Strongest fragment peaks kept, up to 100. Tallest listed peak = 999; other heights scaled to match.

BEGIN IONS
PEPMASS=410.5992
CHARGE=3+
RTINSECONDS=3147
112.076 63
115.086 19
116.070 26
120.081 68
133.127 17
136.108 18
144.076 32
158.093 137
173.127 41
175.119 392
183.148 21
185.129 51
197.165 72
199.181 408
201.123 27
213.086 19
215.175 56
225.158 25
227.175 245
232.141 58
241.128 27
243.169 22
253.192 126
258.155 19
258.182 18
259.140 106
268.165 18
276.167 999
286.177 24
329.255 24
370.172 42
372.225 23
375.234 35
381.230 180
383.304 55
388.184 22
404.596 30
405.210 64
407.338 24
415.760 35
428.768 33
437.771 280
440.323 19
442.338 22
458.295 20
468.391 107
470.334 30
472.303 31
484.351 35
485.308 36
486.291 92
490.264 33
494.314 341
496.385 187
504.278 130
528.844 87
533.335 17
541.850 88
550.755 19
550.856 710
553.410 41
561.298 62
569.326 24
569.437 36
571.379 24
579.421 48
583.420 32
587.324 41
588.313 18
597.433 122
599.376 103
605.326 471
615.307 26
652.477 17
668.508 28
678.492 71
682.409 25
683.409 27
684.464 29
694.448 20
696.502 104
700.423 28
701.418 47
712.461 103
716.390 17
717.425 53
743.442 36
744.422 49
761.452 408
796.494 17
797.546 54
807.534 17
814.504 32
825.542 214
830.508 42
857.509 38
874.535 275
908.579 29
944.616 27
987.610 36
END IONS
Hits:
#1 [Dimethyl]-TLLIK[Dimethyl]TVETR, fairly high
Modified residues: dimethylation on the N-terminus and dimethylation on K5
Formula: C56H104N14O16
Calculated monoisotopic mass: 1228.7755 Da
Precursor mass error: +0.2 ppm
Intensity explained: 69%
Backbone bonds with an ion: 9 of 9
Protein match: Vimentin (Vim, P20152)
Protein positions: 441-450
Taxon: Mus musculus
Residues the ladder does not order: none
Assigned peaks:
ion	m/z
y1 +R	175.119
y2 +T	276.167
y3 +E	405.210
y4 +V	504.278
y5 +T	605.326
y6 +K[Dimethyl]	761.452
y6(2+)	381.230
y7 +I	874.535
y7(2+)	437.771
y8(2+) +L	494.314
y9(2+) +L	550.856
b2 +[Dimethyl]-TL	243.169
y1-17	158.093
y2-18	258.155
y2-17	259.140
y3-17	388.184
y6-18	743.442
y6-17	744.422
y6-18(2+)	372.225
y7-17	857.509
y7-18(2+)	428.768
y8-18(2+)	485.308
y9-18(2+)	541.850
b2-18	225.158
a2	215.175
precursor-18(3+)	404.596
internal-TV-28	173.127
internal-LL-28	199.181
internal-TV	201.123
internal-LL	227.175
internal-K[Dimethyl]T	258.182
internal-LIK[Dimethyl]	383.304
internal-IK[Dimethyl]TV	470.334
internal-LIK[Dimethyl]T	484.351
internal-K[Dimethyl]TVE	486.291
internal-LLIK[Dimethyl]	496.385

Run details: The sample derives from Mus musculus. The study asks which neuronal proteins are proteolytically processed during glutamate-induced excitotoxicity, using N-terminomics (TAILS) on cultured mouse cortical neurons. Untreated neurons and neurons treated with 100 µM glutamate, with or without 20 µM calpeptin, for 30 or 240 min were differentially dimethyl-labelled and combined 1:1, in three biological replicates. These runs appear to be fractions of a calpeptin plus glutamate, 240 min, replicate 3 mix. Sample conditions: strain: C57BL/6; material: primary cortical neurons (embryonic, 7 days in vitro); medium: neurobasal medium with B27; extract: N-terminal peptide enrichment (TAILS); fraction: fraction 2. Peptides were produced with trypsin as the protease. Note that the data were acquired on LTQ Orbitrap with HCD fragmentation.